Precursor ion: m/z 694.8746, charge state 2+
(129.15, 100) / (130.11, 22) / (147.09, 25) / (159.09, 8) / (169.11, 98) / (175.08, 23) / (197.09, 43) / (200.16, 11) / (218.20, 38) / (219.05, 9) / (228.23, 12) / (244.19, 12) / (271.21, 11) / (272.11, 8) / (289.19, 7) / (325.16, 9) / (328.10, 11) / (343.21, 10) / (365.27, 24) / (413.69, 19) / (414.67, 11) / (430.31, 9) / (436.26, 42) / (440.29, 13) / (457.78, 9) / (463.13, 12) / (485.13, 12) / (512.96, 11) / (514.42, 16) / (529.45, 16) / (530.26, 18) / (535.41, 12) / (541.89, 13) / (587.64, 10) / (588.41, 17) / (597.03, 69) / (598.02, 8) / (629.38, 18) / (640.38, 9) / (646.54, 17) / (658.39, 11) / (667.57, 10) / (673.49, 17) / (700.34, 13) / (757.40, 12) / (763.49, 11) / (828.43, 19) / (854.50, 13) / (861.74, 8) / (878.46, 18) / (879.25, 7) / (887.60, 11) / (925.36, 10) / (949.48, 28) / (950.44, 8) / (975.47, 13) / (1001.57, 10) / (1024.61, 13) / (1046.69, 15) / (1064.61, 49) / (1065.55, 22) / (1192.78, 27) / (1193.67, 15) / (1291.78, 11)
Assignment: PVKDADEVVAFAK
ID confidence: 99%
Also possible: none in contention
Calculated monoisotopic mass: 1387.7347 Da; Bond coverage: 11 of 12; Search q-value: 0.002; Measured neutral mass: 1387.735 Da; Peptide ends: one end was not made by the enzyme
Peak assignments:
(129.15, 100) "y1-H2O" / (130.11, 22) "?" / (147.09, 25) "y1" / (159.09, 8) "?" / (169.11, 98) "a2" / (175.08, 23) "?" / (197.09, 43) "b2" / (200.16, 11) "y2-H2O" / (218.20, 38) "y2" / (219.05, 9) "?" / (228.23, 12) "?" / (244.19, 12) "?" / (271.21, 11) "?" / (272.11, 8) "?" / (289.19, 7) "?" / (325.16, 9) "b3" / (328.10, 11) "?" / (343.21, 10) "?" / (365.27, 24) "y3" / (413.69, 19) "?" / (414.67, 11) "?" / (430.31, 9) "?" / (436.26, 42) "y4" / (440.29, 13) "b4" / (457.78, 9) "?" / (463.13, 12) "?" / (485.13, 12) "?" / (512.96, 11) "b10²⁺" / (514.42, 16) "?" / (529.45, 16) "?" / (530.26, 18) "?" / (535.41, 12) "y5" / (541.89, 13) "?" / (587.64, 10) "?" / (588.41, 17) "?" / (597.03, 69) "y11²⁺" / (598.02, 8) "?" / (629.38, 18) "?" / (640.38, 9) "?" / (646.54, 17) "y12²⁺" / (658.39, 11) "?" / (667.57, 10) "?" / (673.49, 17) "?" / (700.34, 13) "?" / (757.40, 12) "?" / (763.49, 11) "y7" / (828.43, 19) "?" / (854.50, 13) "b8" / (861.74, 8) "?" / (878.46, 18) "y8" / (879.25, 7) "?" / (887.60, 11) "?" / (925.36, 10) "?" / (949.48, 28) "y9" / (950.44, 8) "y9 13C" / (975.47, 13) "?" / (1001.57, 10) "?" / (1024.61, 13) "b10" / (1046.69, 15) "?" / (1064.61, 49) "y10" / (1065.55, 22) "y10 13C" / (1192.78, 27) "?" / (1193.67, 15) "?" / (1291.78, 11) "y12"

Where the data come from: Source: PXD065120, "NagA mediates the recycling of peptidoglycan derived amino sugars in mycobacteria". Species sampled: Mycolicibacterium smegmatis. Sample conditions: material: whole cells; medium: Middlebrook 7H9; time: mid-exponential phase (OD600 0.8); genotype: wild type. The digesting enzyme was trypsin. Which instrument? Orbitrap Fusion. Low-resolution MS/MS; allow 0.5 m/z on fragment masses.